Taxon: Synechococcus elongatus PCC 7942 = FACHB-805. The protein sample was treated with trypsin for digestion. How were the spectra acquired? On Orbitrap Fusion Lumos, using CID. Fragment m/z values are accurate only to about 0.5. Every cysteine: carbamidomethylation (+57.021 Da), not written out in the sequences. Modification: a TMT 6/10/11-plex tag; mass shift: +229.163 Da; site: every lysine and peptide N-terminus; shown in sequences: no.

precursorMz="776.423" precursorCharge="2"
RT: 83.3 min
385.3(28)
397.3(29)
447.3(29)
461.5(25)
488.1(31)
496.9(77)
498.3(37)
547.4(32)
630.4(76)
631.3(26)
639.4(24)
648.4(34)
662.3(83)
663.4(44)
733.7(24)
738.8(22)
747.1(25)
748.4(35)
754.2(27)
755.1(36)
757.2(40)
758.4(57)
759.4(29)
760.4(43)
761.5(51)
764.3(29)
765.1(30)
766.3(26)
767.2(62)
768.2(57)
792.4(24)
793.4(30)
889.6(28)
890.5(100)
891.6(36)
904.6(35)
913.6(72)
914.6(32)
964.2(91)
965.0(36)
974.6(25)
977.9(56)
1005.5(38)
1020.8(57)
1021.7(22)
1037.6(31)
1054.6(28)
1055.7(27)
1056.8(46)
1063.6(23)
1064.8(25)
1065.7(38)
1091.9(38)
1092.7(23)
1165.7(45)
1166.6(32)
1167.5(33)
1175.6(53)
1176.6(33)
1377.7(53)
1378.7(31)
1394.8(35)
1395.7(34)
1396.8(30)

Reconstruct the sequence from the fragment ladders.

The 2+ precursor ion, m/z 776.423, has neutral mass 1550.831 Da.

y ions read from the C-terminal end; the starting point is water plus a proton (19.018):
y ion 662.3: +643.3 = a gap, left open
y ion 904.6: +242.3 = a gap consistent with E + L/I, or N + Q
y ion 1005.5: +100.9 = T
y ion 1175.6: +170.1 = a gap consistent with A + V, or G + L/I
Subtract the last y ion from the whole peptide (MH+): 376.2 = F with the terminal +229.16

b series, read from the N-terminus, starting from a proton (1.007):
b ion 547.4: +546.4 = a gap consistent with M + W, after taking off the terminal +229.16
b ion 648.4: +101.0 = T
b ion 761.5: +113.1 = L/I
b ion 890.5: +129.0 = E
b ion 1037.6: +147.1 = F
b ion 1165.7: +128.1 = Q
b ion 1377.7: +212.0 = a gap consistent with D + P, or L/I + V
From the final b ion to the full peptide (MH+, water subtracted): 156.1 = R

Partial sequence: F{170.1}TLEFQ{212.0}R. I and L are not distinguished.

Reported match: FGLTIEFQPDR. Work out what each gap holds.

Gap 170.1 -> GL (170.106)
Gap 212.0 -> PD (212.080)
Its calculated mass is 1550.830 Da, and the precursor gives 1550.831.

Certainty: 99%
Identified fragments:
* 547.4 = b3
* 630.4 = b4-H2O
* 631.3 = b4-H2O 13C
* 648.4 = b4
* 662.3 = y5
* 663.4 = y5 13C
* 761.5 = b5
* 767.2 = precursor-H2O 2+
* 890.5 = b6
* 891.6 = b6 13C
* 904.6 = y7
* 1005.5 = y8
* 1037.6 = b7
* 1165.7 = b8
* 1166.6 = b8 13C
* 1175.6 = y10
* 1176.6 = y10 13C
* 1377.7 = b10
* 1378.7 = b10 13C